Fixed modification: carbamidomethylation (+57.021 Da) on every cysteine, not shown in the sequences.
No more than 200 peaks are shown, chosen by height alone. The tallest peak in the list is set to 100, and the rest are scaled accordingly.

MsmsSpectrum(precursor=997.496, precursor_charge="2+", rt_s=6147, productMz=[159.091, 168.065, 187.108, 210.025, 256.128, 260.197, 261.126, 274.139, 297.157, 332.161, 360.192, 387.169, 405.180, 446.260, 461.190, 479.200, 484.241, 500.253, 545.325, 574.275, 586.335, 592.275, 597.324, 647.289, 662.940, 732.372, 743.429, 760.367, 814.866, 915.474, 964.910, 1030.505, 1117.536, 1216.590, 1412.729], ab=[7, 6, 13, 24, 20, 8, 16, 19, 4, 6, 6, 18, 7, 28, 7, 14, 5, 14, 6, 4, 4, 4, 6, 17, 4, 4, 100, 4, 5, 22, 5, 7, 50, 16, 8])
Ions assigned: y7 = 743.429; y11 = 1117.536; y4 = 446.260; y9 = 915.474; b3-H2O = 256.128; b3 = 274.139; b4-H2O = 387.169; b6-H2O = 647.289; internal-IM[+15.9949] = 261.126; b5-H2O = 500.253; internal-SMIM[+15.9949] = 479.200; b2 = 187.108; y2 = 260.197; y14-CH4SO = 1412.729; y10 = 1030.505; b4 = 405.180; internal-SMI = 332.161; internal-M[+15.9949]LV = 360.192; internal-PTVGEI = 597.324; y5 = 545.325; internal-PTVGE = 484.241; b7-H2O = 760.367
Call: SVSMIM[+15.9949]LVSDGDPTVGEIK
Estimated confidence: 99%
Mods: oxidation on M6
Chemical formula: C84H144N20O31S2
Monoisotopic mass: 1992.9748 Da
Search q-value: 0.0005
Observed mass: 1992.977 Da
Order taken from the database: S1-V2, I5-V8, G11-D12, P13-T14, G16-E17, I18-K19

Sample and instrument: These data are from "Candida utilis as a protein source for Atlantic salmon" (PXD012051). The sample was prepared from Salmo salar. Sample conditions: material: blood plasma. The peptides result from digestion with trypsin. Run on Q Exactive.